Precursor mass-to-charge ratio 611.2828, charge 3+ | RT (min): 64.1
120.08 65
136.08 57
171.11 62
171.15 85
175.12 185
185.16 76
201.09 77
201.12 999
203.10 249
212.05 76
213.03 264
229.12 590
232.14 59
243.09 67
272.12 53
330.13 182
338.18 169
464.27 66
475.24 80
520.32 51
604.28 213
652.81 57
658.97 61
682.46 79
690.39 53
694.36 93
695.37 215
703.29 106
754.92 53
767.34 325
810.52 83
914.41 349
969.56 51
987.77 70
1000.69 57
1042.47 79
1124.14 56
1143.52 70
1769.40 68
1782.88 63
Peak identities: 175.12 [y1], 338.18 [y2], 475.24 [y3], 604.28 [y4], 767.34 [y5], 914.41 [y6], 1042.47 [y7], 1143.52 [y8], 703.29 [y10^2], 229.12 [b2], 201.12 [a2], 120.08 [immonium F], 136.08 [immonium Y]
Peptide: DLVVDM(ox)TQFYEHYR (99%)
Precursor mass error: +1.0 ppm; Matched intensity: 58%; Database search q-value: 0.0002

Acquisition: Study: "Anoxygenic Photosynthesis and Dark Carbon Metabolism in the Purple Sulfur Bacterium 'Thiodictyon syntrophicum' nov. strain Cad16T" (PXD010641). The sample material stems from Candidatus Thiodictyon syntrophicum str. Cad16. Sample details: strain: Cad16T; genome: GCA_002813775.1; material: cells from in situ dialysis bag culture; medium: autotrophic Pfennig's medium II; setting: Lake Cadagno chemocline, in situ. Digest: trypsin. Peptides were fragmented with HCD and the spectra were recorded on Q Exactive.